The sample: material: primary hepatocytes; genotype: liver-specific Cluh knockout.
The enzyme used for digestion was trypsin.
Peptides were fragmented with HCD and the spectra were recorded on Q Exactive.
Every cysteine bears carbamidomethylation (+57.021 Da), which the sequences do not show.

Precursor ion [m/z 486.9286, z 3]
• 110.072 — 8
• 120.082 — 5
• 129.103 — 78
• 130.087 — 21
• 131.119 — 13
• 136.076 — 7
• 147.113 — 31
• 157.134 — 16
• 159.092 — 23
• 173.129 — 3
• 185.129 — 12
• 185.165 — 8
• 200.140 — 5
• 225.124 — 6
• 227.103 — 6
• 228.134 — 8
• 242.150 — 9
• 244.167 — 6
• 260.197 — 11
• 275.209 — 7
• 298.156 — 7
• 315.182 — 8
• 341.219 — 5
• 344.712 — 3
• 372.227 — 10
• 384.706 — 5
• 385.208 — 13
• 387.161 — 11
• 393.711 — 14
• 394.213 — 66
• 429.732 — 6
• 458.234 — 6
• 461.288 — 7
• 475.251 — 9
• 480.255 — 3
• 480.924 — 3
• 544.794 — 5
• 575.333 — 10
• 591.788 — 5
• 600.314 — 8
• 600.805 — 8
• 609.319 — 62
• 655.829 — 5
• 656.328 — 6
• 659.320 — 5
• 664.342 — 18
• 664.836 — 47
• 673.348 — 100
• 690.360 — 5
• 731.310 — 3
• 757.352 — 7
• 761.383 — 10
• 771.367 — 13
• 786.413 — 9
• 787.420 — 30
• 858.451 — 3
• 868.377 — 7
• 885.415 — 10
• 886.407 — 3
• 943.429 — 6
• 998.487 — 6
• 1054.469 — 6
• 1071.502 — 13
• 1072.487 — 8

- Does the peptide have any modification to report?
  None.

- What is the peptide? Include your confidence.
  #1 IQERDELNWKK: 99%

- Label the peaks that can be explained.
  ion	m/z
y1-H2O	129.103
y1-NH3	130.087
y1	147.113
immonium W	159.092
internal LN-CO	200.140
b2-NH3	225.124
internal LN	228.134
b2	242.150
y2	275.209
internal WK	315.182
y5++	344.712
y7-NH3++	458.234
y3	461.288
p-H2O+++	480.924
y8++	544.794
y4	575.333
y9-H2O++	600.314
y9-NH3++	600.805
y9++	609.319
y10-H2O++	664.342
y10-NH3++	664.836
y10++	673.348
b6	771.367
b8	998.487

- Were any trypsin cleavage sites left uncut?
  2 missed: after R4 and K10.

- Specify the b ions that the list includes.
  b2, b6 and b8.